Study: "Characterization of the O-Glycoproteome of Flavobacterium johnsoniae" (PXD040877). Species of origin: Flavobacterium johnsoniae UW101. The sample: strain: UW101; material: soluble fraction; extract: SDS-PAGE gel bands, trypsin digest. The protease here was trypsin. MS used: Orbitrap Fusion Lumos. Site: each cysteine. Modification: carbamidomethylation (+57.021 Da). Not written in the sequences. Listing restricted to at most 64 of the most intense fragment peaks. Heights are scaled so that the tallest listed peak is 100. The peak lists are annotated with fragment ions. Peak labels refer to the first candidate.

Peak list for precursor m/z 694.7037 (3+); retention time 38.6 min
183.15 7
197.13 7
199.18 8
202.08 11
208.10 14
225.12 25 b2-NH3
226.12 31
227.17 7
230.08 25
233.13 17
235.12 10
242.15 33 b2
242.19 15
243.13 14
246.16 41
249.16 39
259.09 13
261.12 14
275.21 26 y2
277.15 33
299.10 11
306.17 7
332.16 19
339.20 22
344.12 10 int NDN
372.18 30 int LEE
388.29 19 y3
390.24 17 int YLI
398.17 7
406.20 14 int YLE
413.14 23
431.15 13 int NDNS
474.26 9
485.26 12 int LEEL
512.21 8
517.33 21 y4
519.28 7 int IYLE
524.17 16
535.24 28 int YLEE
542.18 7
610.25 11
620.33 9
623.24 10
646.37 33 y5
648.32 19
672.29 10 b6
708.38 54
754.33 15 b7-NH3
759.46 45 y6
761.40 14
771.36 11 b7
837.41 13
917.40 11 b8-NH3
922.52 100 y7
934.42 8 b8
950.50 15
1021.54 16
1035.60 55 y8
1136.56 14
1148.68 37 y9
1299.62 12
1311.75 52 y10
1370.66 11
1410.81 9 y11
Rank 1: LQNDNSVYLIYLEELKK - high, 99%
Modified residues: none | Elemental formula: C95H152N22O30 | Intensity explained: 50% | Bonds covered: 11 of 16 | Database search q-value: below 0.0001 | From protein: Transcriptional regulator (Fjoh_2547, A5FGV1) | Residues: 174-190